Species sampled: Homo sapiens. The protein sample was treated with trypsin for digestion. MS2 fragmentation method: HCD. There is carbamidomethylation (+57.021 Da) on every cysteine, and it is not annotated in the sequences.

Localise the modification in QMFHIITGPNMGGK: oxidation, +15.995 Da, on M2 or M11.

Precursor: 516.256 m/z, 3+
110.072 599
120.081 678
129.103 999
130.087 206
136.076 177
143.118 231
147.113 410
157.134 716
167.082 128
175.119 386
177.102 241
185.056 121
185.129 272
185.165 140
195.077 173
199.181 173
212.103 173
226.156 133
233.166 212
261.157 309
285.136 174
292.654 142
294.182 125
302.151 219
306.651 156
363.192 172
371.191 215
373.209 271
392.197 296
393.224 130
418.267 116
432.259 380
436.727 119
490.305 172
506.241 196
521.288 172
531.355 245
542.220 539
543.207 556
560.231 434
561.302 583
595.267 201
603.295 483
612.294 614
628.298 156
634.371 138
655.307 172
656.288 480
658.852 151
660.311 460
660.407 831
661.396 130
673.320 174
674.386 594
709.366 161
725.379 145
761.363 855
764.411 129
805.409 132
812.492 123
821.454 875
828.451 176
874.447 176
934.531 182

Judged by y6 at 603.295, y7 at 660.311 and y8 at 761.363, the fit is to M2 and not to M11. The modified site is M2, giving QM(ox)FHIITGPNMGGK.

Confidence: very high
Fragment ions: H immonium = 110.072; F immonium = 120.081; y1-H2O = 129.103; y1-NH3 = 130.087; y1 = 147.113; b2-CH4SO = 212.103; y3 = 261.157; y6++ = 302.151; y4 = 392.197; y5 = 506.241; b4-H2O = 542.220; b4-NH3 = 543.207; b4 = 560.231; y6 = 603.295; b5-H2O = 655.307; b5-NH3 = 656.288; y7 = 660.311; b5 = 673.320; y8 = 761.363; y9 = 874.447